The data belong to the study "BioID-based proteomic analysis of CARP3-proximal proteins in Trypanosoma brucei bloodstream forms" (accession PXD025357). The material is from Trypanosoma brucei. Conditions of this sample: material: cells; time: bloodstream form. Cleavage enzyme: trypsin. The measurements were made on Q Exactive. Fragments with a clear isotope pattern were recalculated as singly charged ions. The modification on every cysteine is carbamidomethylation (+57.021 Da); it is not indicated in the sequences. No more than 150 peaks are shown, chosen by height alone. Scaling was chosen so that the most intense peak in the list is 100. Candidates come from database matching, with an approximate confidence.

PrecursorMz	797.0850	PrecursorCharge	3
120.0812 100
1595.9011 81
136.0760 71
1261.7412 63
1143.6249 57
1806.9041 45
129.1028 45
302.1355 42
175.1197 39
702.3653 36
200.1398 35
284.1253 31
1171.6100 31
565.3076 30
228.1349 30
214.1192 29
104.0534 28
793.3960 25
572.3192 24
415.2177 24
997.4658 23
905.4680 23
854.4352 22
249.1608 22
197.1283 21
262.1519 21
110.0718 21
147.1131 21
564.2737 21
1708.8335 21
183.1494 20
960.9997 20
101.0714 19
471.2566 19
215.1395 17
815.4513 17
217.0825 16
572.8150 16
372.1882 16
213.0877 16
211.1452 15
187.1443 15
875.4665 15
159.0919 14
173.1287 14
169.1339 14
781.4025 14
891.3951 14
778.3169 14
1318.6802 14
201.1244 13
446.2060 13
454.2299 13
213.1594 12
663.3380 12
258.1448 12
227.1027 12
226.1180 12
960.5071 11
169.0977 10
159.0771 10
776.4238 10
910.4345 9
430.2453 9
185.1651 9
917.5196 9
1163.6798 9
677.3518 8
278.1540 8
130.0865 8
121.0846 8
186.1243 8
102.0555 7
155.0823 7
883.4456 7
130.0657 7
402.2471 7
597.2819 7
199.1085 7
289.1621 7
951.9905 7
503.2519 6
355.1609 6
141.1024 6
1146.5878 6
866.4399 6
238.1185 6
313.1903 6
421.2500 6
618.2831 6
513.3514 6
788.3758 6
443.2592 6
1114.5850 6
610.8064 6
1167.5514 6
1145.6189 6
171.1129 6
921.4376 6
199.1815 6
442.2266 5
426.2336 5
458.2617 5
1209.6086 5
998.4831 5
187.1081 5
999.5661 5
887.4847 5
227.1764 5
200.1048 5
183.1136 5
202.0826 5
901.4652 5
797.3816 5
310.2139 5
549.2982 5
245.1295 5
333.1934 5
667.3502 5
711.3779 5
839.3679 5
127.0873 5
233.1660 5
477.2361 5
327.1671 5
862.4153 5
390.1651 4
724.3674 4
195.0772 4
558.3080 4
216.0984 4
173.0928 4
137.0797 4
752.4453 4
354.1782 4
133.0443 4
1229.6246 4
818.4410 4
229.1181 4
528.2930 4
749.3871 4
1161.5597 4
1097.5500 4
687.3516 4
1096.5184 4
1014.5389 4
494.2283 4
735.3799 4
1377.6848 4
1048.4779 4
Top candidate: EATKQETLLTMPEYLLLHMK (strong, 90%)
Modified residues: none
Precursor error: -4.2 ppm
Explained intensity: 24%
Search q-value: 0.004
Species: Trypanosoma brucei
Fragment assignments:
147.11,y1
278.15,y2
415.22,y3
528.29,y4
917.52,y7
1143.62,y9
572.32,y9++
302.14,b3
788.38,b7
901.47,b8
1014.54,b9
558.31,b10++
129.10,y1-H2O
130.09,y1-NH3
284.13,b3-H2O
883.45,b8-H2O
442.23,b8-H2O++
549.30,b10-H2O++
1229.62,b11-NH3
663.34,b12-H2O++
866.44,b15-NH3++
102.06,a1
173.09,a2
390.17,int. PEY
503.25,int. PEYL
101.07,immonium Q
104.05,immonium M
110.07,immonium H
136.08,immonium Y
137.08,immonium Y M+1